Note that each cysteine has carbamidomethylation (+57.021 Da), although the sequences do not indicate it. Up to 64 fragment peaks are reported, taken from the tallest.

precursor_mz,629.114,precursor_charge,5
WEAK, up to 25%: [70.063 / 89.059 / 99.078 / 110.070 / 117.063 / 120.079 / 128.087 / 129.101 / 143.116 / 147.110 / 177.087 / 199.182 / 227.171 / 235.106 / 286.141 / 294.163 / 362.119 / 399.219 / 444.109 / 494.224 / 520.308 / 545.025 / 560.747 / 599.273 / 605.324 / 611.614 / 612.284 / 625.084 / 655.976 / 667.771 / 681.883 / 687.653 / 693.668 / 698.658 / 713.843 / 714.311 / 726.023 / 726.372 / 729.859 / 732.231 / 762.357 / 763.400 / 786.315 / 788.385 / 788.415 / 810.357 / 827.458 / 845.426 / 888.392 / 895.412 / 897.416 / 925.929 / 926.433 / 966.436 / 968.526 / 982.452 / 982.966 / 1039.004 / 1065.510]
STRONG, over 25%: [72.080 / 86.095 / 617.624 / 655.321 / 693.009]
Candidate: LGLSDFFDAVIIGSECDHAKPHPDPYLK (fairly high, 90%)
Mods: only the fixed ones; Chemical formula: C143H213N35O43S; Calculated mass: 3140.5277 Da; Cleavages seen: 9 of 27; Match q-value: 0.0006; Order not shown by the fragments: L1-D8, S14-K20, P21-D24, P25-L27
Fragment assignments: 70.063 immonium P, 72.080 immonium V, 86.095 immonium L/I, 110.070 immonium H, 120.079 immonium F, 129.101 y1-18, 143.116 a2, 147.110 y1, 286.141 internal DAV, 399.219 internal DAVI, 520.308 y4, 617.624 y16^3+, 655.321 y17^3+, 693.009 y18^3+, 726.023 b20^3+, 888.392 y15-18^2+, 895.412 b8, 897.416 y15^2+, 925.929 y16^2+, 966.436 b9, 982.452 y17^2+, 1039.004 y18^2+, 1065.510 b10

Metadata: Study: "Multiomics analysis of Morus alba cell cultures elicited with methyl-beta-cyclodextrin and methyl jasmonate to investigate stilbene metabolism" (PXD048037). This one is from Morus alba. The sample: material: suspension culture cells; extract: total protein, phenol extraction, tryptic digest; treatment: control (unelicited); time: 72 h. The proteins underwent trypsin digestion. How were the spectra acquired? On 6550 iFunnel Q-TOF LC/MS, using CID.